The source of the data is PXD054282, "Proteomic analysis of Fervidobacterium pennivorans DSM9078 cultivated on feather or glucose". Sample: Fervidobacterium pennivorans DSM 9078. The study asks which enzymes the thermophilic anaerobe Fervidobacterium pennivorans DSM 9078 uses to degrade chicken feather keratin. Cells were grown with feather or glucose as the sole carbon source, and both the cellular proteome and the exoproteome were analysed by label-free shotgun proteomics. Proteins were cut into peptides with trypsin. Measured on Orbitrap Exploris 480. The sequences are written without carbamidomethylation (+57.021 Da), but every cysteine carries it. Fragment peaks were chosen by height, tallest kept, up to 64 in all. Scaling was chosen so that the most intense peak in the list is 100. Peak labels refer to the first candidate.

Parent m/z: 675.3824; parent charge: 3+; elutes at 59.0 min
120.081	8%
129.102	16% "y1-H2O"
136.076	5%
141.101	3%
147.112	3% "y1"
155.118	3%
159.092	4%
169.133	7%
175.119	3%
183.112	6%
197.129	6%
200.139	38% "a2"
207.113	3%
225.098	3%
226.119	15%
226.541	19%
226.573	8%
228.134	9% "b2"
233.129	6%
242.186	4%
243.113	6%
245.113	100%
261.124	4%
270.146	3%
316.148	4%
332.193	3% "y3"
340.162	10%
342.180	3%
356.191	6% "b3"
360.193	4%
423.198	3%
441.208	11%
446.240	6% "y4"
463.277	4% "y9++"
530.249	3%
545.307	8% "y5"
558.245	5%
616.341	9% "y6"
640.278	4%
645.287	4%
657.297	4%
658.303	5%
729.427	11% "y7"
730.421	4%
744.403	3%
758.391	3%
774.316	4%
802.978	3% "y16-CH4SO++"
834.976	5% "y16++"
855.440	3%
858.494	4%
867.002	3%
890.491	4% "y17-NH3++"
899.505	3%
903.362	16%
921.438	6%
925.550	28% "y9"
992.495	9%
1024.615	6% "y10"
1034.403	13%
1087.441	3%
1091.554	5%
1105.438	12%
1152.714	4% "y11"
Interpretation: NLQAQGM(+15.99)LKVPVIAVNNAK
Posterior probability: 0.99
Precursor mass error: +0.3 ppm
Share of listed intensity explained: 31%
Backbone bonds with an ion: 11 of 18
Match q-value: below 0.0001
Protein's organism: Fervidobacterium pennivorans
Neutral mass: 2023.125 Da